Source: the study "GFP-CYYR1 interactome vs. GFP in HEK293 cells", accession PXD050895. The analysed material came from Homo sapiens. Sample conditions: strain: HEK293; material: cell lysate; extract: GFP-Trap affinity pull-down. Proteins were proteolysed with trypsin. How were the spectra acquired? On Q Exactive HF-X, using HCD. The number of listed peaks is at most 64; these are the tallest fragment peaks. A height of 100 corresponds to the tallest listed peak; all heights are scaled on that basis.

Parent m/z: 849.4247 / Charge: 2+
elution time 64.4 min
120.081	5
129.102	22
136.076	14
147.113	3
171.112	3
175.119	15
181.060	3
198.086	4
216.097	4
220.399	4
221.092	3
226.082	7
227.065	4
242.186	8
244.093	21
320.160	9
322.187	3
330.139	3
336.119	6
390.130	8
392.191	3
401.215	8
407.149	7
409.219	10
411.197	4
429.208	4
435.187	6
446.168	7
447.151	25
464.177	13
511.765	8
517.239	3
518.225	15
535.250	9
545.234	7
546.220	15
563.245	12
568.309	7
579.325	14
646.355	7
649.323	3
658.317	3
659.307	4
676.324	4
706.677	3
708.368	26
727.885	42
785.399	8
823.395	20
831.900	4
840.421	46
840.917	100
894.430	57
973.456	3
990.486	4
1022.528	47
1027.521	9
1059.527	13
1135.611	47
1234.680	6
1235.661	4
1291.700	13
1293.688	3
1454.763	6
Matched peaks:
  120.081 immonium F
  129.102 y1-H2O
  147.113 y1
  646.355 b6
  708.368 y6
  823.395 y7
  840.421 prec-H2O^2
  840.917 prec-NH3^2
  973.456 b9-NH3
  990.486 b9
Suggested sequence: KGFAELQTDMTDLTK
Estimated probability: 90%
Modified residues: none; Error: +0.4 ppm; Explained intensity: 29%; Protein match: Plexin-D1 (PLXND1, Q9Y4D7); Residues: 1324-1338; Protein's organism: Homo sapiens; Measured neutral mass: 1696.835 Da; Stretches of unproven order: K1-L6, Q7-T8, M10-T14